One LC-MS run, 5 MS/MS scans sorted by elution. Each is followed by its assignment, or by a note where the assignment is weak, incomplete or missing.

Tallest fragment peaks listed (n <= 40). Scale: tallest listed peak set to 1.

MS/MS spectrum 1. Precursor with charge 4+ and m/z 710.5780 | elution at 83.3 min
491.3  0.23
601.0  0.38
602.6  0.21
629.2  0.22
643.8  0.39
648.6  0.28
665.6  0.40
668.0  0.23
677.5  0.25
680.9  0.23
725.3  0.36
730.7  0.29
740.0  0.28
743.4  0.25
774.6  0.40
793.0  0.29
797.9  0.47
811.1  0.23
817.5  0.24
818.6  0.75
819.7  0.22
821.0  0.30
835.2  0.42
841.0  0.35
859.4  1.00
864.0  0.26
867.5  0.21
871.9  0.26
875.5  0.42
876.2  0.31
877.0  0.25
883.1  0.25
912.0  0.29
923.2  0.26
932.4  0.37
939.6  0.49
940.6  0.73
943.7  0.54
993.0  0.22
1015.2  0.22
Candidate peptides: no peptide assigned

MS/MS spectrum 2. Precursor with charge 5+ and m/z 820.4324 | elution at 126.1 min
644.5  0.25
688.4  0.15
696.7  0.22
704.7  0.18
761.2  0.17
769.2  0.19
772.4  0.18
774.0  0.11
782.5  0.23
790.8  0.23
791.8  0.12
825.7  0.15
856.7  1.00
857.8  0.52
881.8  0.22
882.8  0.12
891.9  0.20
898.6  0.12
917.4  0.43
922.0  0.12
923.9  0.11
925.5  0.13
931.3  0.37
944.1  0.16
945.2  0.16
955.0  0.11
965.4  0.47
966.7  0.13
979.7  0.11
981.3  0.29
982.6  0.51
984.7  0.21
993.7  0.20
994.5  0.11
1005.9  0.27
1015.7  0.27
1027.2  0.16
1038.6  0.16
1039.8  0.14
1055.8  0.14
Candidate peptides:
- KIHEEEVRELQEQLAQQQVHVEM[+15.9949]DVAKPDLTAALR via the M+1 peak	0.55
- KIHEEEVRELQ[+0.9840]EQLAQQQVHVEM[+15.9949]DVAKPDLTAALR	0.15
- KIHEEEVR[+0.9840]ELQEQLAQQQVHVEM[+15.9949]DVAKPDLTAALR	0.10
- KIHEEEVRELQEQ[+0.9840]LAQQQVHVEM[+15.9949]DVAKPDLTAALR	0.05
- something else	0.15
Fragment ions under the best match:
644.5  y6
761.2  b12++
856.7  y8
857.8  y8 isotope
881.8  b14++
917.4  b15++
981.3  b16++
984.7  y9
1055.8  y10

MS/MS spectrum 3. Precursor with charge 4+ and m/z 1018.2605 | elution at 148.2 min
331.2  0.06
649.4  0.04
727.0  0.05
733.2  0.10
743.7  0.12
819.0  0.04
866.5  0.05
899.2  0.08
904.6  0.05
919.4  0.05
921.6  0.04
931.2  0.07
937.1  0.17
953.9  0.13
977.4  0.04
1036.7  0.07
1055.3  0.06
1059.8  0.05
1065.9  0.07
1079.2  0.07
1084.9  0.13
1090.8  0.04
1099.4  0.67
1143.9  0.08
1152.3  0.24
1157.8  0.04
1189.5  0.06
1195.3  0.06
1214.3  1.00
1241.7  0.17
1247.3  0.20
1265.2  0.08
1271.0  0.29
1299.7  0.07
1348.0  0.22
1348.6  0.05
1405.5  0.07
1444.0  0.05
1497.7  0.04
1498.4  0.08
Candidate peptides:
- C[+57.0215]VAVGESDGSIWNPDGIDPKELEDFKLQHGTILGFPK via the M+1 peak	0.70
- C[+57.0215]VAVGESDGSIWN[+0.9840]PDGIDPKELEDFKLQHGTILGFPK	0.10
- something else	0.20
A deamidated peptide is hard to tell from a heavier isotope of the unmodified one.
Fragment ions under the best match:
331.2  b3
733.2  y19+++
743.7  y13++
866.5  y23+++
899.2  y24+++
937.1  b18++ or y25+++
953.9  b26+++
1036.7  y27+++
1084.9  y29+++
1099.4  y19++
1152.3  y31+++
1214.3  y33+++
1241.7  y22++
1247.3  y34+++
1271.0  y35+++
1299.7  y23++
1348.0  y24++
1497.7  y26++

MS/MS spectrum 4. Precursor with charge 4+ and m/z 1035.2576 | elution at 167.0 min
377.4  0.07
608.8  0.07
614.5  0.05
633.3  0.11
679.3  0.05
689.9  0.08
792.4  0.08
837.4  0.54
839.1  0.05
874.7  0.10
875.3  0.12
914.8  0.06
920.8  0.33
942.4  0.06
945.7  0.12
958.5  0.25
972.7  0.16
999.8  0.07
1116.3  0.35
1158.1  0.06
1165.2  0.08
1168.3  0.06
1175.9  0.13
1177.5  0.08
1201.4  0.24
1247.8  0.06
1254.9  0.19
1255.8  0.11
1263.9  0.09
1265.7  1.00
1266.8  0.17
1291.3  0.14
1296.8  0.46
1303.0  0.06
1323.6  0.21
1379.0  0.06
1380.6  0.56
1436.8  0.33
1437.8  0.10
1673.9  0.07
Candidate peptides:
- SYPGPQLDILIDQGKEDEFLSDGQLLPDNFIAAC[+57.0215]TEK via the M+1 peak	0.70
- SYPGPQ[+0.9840]LDILIDQGKEDEFLSDGQLLPDNFIAAC[+57.0215]TEK	0.10
- something else	0.20
Fragment ions under the best match:
633.3  y11++
679.3  y6
689.9  y12++
792.4  y7
839.1  y15++
942.4  y25+++
999.8  b18++
1168.3  y10
1265.7  y11
1266.8  y11 isotope
1296.8  y35+++
1323.6  b24++
1380.6  b25++
1436.8  b26++

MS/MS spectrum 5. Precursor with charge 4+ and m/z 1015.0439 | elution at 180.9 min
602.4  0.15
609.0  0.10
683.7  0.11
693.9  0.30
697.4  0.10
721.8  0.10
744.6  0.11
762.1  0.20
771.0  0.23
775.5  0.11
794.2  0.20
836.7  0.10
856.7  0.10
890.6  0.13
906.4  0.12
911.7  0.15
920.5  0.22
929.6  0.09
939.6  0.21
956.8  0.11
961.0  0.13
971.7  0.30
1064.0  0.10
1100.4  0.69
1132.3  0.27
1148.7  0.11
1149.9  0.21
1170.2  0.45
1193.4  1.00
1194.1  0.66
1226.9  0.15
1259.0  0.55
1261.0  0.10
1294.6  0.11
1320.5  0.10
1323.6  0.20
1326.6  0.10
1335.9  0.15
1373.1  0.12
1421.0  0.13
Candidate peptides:
- QFAAIHAEAPEFVEMSVEQEILVTGIKVVDLLAPYAK via the M+1 peak	0.75
- QFAAIHAEAPEFVEMSVEQ[+0.9840]EILVTGIKVVDLLAPYAK	0.10
- something else	0.15
A deamidated peptide is hard to tell from a heavier isotope of the unmodified one.
Fragment ions under the best match:
609.0  y11++
744.6  y14++
771.0  b14++
775.5  y7
794.2  y15++
836.7  b15++
890.6  y8
929.6  b17++
939.6  b9
971.7  y18++
1064.0  y29+++
1100.4  y20++
1148.7  b11-NH3
1149.9  y21++
1170.2  b32+++ or b21-H2O++
1193.4  y22++
1259.0  y23++
1323.6  y24++
1335.9  b24++
1373.1  y25++
1421.0  b26++

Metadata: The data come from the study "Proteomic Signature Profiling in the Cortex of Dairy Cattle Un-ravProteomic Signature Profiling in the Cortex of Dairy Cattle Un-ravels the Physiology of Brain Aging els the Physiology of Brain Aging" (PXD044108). The sample is from Bos taurus. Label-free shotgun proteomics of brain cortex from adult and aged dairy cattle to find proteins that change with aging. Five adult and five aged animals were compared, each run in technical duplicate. Sample details: material: brain cortex; health: healthy; treatment: adult (7-12 years). Proteins were digested with trypsin. Which instrument and fragmentation? LTQ Orbitrap and CID. Expect fragment mass errors of up to 0.5 m/z.